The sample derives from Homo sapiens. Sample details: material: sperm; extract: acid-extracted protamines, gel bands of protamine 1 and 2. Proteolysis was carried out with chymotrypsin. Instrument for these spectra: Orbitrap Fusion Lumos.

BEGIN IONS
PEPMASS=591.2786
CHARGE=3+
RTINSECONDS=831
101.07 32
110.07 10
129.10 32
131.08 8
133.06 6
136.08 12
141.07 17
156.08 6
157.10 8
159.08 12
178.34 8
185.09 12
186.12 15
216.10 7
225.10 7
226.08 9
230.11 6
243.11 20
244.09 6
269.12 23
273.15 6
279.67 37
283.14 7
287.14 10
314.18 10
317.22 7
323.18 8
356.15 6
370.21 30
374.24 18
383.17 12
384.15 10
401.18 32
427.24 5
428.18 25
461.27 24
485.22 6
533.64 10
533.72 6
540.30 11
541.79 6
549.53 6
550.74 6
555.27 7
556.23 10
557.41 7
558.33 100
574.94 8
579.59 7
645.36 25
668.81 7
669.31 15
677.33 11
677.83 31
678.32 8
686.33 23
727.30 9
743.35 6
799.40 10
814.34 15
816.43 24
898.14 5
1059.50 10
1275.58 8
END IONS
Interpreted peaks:
317.22 y_3 +KGL
374.24 y_4 +G
461.27 y_5 +S
558.33 y_6 +P
279.67 y_6^2+
645.36 y_7 +S
323.18 y_7^2+
816.43 y_9 +GN
1059.50 y_11 +DQ
686.33 y_14^2+ +PSQ
743.35 y_15^2+ +N
159.08 b_2 +GT
287.14 b_3 +Q
401.18 b_4 +N
314.18 y_7-H2O^2+
799.40 y_9-NH3
677.33 y_14-H2O^2+
677.83 y_14-NH3^2+
141.07 b_2-H2O
269.12 b_3-H2O
383.17 b_4-H2O
384.15 b_4-NH3
131.08 a_2
157.10 internal PS-CO
185.09 internal PS
186.12 internal GK
216.10 internal SQ
230.11 internal TQ
243.11 internal QN
244.09 internal QD
273.15 internal SGK
370.21 internal PSGK
428.18 internal PSQD
101.07 Imm-Q
Best hit: GTQNPSQDQGNSPSGKGL - low, 50%; alternatively GTQNPSQDQGNSPSGKGI - low, 50%
The I/L forms fit the peaks equally well.